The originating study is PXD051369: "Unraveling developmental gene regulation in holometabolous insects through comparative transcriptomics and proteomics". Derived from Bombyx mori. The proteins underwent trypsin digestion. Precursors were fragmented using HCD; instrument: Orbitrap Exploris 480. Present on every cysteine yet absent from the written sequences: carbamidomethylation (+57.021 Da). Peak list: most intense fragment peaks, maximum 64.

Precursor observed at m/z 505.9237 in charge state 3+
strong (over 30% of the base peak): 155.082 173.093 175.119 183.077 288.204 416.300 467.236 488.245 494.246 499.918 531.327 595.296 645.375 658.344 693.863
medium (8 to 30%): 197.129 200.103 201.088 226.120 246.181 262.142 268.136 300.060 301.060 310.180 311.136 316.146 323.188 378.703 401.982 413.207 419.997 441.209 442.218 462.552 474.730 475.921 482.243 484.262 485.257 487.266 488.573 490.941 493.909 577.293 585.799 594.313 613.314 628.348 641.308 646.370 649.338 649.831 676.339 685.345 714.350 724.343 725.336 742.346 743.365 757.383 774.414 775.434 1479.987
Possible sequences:
- EAQRQEENDKLR (0.99)
Matched intensity: 61%
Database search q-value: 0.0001
Precursor neutral mass: 1514.749 Da
Order not shown by the fragments: R4-Q5
What each peak is: y1 at 175.119 | y2 at 288.204 | y3 at 416.300 | y4 at 531.327 | y5 at 645.375 | y5^2 at 323.188 | y6 at 774.414 | y9^2 at 594.313 | y10^2 at 658.344 | y11^2 at 693.863 | b2 at 201.088 | b5 at 613.314 | b6 at 742.346 | y5-NH3 at 628.348 | y6-NH3 at 757.383 | y6-H2O^2 at 378.703 | y9-NH3^2 at 585.799 | y10-H2O^2 at 649.338 | y10-NH3^2 at 649.831 | y11-NH3^2 at 685.345 | b2-H2O at 183.077 | b3-H2O at 311.136 | b4-H2O at 467.236 | b5-H2O at 595.296 | b6-H2O at 724.343 | a2 at 173.093 | precursor-H2O^3 at 499.918 | int AQ at 200.103 | int AQRQ at 484.262